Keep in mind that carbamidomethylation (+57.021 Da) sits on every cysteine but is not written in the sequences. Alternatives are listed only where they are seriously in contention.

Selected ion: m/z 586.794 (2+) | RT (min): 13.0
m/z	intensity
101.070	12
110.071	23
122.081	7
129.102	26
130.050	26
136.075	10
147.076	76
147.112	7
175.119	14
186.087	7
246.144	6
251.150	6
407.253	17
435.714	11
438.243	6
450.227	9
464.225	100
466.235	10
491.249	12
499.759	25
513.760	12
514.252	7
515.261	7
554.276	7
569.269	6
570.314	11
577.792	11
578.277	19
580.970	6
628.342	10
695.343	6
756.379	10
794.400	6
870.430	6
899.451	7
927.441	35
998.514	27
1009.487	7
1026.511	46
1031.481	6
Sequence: RLHYGENGVQ, probability 0.99
Bond coverage: 6 of 9; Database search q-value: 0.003; Source protein: Semenogelin-1 (SEMG1, P04279); Protein's organism: Homo sapiens; Measured neutral mass: 1171.573 Da; Specificity: one end was not made by the enzyme; Residues whose order the peaks leave open: R1-H3, G5-E6
Peak assignments: 101.070 is imm Q; 110.071 is imm H; 130.050 is y(1)-NH3; 136.075 is imm Y; 147.076 is y(1); 246.144 is y(2); 251.150 is LH internal; 407.253 is b(3); 435.714 is b(7)++; 464.225 is b(8)++; 513.760 is b(9)++; 570.314 is b(4); 577.792 is precursor-H2O++; 578.277 is precursor-NH3++; 756.379 is b(6); 899.451 is a(8); 927.441 is b(8); 998.514 is a(9); 1009.487 is b(9)-NH3; 1026.511 is b(9)

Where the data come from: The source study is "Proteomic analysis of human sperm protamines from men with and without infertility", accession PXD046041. Sample origin: Homo sapiens. Sample conditions: material: sperm; extract: acid-extracted protamines, gel bands of protamine 1 and 2. The peptides result from digestion with trypsin. Instrument = Orbitrap Fusion Lumos.